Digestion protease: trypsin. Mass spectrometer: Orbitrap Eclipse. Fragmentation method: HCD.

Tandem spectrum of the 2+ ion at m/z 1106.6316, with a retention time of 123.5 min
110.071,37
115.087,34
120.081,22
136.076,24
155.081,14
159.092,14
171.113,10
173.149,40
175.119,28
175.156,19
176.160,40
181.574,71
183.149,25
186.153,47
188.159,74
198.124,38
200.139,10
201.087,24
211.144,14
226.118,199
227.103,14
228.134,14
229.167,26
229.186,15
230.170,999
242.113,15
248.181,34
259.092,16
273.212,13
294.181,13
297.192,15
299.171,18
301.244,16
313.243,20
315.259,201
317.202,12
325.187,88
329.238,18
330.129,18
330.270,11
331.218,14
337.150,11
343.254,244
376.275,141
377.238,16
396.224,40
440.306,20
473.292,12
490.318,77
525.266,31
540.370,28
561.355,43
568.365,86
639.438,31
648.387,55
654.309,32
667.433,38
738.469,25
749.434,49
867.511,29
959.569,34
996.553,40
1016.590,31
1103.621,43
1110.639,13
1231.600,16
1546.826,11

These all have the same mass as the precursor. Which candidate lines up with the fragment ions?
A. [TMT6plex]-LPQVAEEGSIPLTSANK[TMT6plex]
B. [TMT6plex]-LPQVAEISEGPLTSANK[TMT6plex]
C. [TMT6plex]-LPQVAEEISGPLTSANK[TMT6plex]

The answer is [TMT6plex]-LPQVAEEISGPLTSANK[TMT6plex], option C. The matched b and y ions number 13 for A, 13 for B and 15 for C.

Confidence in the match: 99%
Fragment matches: [(230.17, "cleaved tag"), (242.11, "internal SGP"), (299.17, "internal QVA"), (315.26, "a1"), (325.19, "internal PQV"), (330.13, "internal AEE"), (343.25, "b1"), (376.28, "y1"), (396.22, "internal PQVA"), (440.31, "b2"), (473.29, "y2-NH3"), (490.32, "y2"), (525.27, "internal PQVAE"), (540.37, "a3"), (561.36, "y3"), (568.37, "b3"), (639.44, "a4"), (648.39, "y4"), (654.31, "internal PQVAEE"), (667.43, "b4"), (738.47, "b5"), (749.43, "y5"), (867.51, "b6"), (959.57, "y7"), (996.55, "b7"), (1016.59, "y8"), (1103.62, "y9")]